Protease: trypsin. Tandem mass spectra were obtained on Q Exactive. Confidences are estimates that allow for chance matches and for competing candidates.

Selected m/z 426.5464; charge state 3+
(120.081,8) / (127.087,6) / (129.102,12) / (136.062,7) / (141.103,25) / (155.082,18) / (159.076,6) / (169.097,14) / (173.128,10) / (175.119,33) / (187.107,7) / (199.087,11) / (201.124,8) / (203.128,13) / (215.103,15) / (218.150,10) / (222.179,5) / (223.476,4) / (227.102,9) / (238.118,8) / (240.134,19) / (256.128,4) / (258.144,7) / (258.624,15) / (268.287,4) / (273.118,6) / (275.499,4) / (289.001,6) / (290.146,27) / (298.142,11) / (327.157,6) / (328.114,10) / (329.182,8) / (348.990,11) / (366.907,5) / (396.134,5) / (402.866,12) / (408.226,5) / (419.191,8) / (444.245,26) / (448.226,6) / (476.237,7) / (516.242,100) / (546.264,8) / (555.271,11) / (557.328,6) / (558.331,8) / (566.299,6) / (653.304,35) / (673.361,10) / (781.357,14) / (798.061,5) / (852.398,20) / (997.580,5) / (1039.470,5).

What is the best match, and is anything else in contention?
APGTVAQHPEDR
Reliability: 0.99

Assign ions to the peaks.
127.087 -> internal PG-CO; 141.103 -> a2; 155.082 -> internal PG; 159.076 -> internal GT; 169.097 -> b2; 173.128 -> internal TV-CO; 175.119 -> y1; 201.124 -> internal TV; 227.102 -> internal PE; 238.118 -> internal PGT-H2O; 240.134 -> internal GTV-H2O; 256.128 -> internal PGT; 258.144 -> internal GTV; 258.624 -> y4²⁺; 273.118 -> y2-NH3; 290.146 -> y2; 327.157 -> y5²⁺; 329.182 -> internal GTVA; 402.866 -> y11³⁺; 408.226 -> b5-H2O; 419.191 -> y3; 476.237 -> y8²⁺; 516.242 -> y4; 546.264 -> y10-H2O²⁺; 555.271 -> y10²⁺; 653.304 -> y5; 781.357 -> y6; 852.398 -> y7